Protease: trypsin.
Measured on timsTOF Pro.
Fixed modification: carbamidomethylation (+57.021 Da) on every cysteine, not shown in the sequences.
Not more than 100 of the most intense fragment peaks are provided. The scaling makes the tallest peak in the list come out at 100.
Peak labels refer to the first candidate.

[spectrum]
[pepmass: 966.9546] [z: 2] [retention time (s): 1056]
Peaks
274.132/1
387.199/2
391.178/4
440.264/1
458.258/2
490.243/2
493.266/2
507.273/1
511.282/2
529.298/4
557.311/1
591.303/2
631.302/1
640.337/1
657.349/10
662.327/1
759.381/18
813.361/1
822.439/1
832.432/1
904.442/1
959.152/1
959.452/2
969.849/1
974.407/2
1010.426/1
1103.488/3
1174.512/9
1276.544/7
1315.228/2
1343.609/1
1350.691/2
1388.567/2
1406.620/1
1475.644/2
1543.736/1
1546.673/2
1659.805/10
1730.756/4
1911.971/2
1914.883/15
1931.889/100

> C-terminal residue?
K, lysine.

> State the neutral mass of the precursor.
Neutral mass = 2 × (m/z − 1.00728) = 1931.895 Da.

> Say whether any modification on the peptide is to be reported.
No, none to report.

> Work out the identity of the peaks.
y3 +DEK 391.178
y4 +V 490.243
y5 +T 591.303
y6 +A 662.327
y7 +P 759.381
y9 +EA 959.452
y12 +SDD 1276.544
y14 +AQ 1475.644
y15 +A 1546.673
b3 +TTA 274.132
b5 +LA 458.258
b6 +A 529.298
b7 +Q 657.349
b11 1103.488
b12 +A 1174.512
b6-H2O 511.282
b7-NH3 640.337

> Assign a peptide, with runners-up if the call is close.
TTALAAQSDDEAPATVDEK (high, 99%)

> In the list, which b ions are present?
b3, b5, b6, b7, b11 and b12.

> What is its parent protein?
Uncharacterized protein (PDIGIT_LOCUS15245, A0A9W4UX82), residues 538 to 556.

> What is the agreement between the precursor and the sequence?
Since the calculated m/z is 966.9553, the error works out to -0.7 ppm.